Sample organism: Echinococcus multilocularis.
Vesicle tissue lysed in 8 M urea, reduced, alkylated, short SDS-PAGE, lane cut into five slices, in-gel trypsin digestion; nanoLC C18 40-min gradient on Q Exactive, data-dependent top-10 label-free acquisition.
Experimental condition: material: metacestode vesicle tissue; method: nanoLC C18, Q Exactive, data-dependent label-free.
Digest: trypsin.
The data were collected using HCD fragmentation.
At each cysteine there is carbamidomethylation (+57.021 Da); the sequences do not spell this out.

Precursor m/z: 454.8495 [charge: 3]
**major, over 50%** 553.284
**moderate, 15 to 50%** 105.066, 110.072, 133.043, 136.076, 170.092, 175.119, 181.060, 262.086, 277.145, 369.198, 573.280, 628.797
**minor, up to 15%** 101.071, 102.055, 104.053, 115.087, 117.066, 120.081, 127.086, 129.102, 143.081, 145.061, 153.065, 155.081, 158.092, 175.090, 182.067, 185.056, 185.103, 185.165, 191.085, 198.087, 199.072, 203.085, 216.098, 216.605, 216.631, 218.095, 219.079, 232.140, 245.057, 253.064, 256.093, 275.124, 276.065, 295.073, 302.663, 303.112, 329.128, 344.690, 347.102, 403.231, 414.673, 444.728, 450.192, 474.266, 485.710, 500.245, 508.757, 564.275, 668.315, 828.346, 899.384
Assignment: NM[Oxidation]MAACDPSHGR (confidence 99%)
Chemical formula: C51H83N19O19S3
Residues the ladder does not order: N1-M2, P8-S9
Marked peaks: 104.053 imm M | 110.072 imm H | 115.087 AA-CO internal | 133.043 imm C(cam) | 143.081 AA internal | 158.092 y1-NH3 | 175.090 MA-CO internal | 175.119 y1 | 185.103 y3(2+) | 198.087 b2-CH4SO | 203.085 MA internal | 232.140 y2 | 245.057 b2-NH3 | 262.086 b2 | 276.065 CD internal | 277.145 y5(2+) | 303.112 AAC internal | 329.128 b3-CH4SO | 347.102 ACD internal | 369.198 y3 | 414.673 y7(2+) | 450.192 y8(2+) | 485.710 y9(2+) | 553.284 y5 | 668.315 y6 | 828.346 y7 | 899.384 y8